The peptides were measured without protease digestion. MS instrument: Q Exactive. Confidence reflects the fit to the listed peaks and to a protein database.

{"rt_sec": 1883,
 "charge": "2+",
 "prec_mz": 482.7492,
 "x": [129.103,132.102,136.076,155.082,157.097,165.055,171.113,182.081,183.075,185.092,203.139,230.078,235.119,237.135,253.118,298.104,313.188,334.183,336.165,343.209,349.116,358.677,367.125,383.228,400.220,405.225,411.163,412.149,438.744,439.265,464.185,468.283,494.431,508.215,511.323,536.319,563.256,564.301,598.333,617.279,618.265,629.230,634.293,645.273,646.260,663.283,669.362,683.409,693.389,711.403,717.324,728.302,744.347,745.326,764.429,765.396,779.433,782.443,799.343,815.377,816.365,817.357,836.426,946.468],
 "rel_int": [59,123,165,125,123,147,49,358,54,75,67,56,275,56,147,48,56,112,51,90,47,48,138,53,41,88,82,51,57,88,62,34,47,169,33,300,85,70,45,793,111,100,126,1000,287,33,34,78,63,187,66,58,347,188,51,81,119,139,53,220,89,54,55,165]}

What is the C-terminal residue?
It is leucine or isoleucine (L/I).

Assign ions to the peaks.
645.273 b(6)-H2O+, 744.347 b(7)-H2O+, 536.319 y(5)+, 646.260 b(6)-NH3+, 815.377 b(8)-H2O+, 745.326 b(7)-NH3+, 508.215 b(5)-H2O+, 132.102 y(1)+, 816.365 b(8)-NH3+, 405.225 int. PHVA, 439.265 y(4)+, 411.163 b(4)-H2O+, 765.396 y(7)+, 203.139 y(2)+, 464.185 int. DNPH, 836.426 y(8)+, 183.075 b(2)-NH3+, 412.149 b(4)-NH3+, 298.104 b(3)-NH3+, 663.283 b(6)+

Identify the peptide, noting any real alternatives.
QADNPHVAL, probability 0.99

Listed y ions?
y1, y2, y4, y5, y7 and y8.

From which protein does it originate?
Hypoxia up-regulated protein 1 (HYOU1, Q9Y4L1), residues 107 to 115.

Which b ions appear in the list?
b6.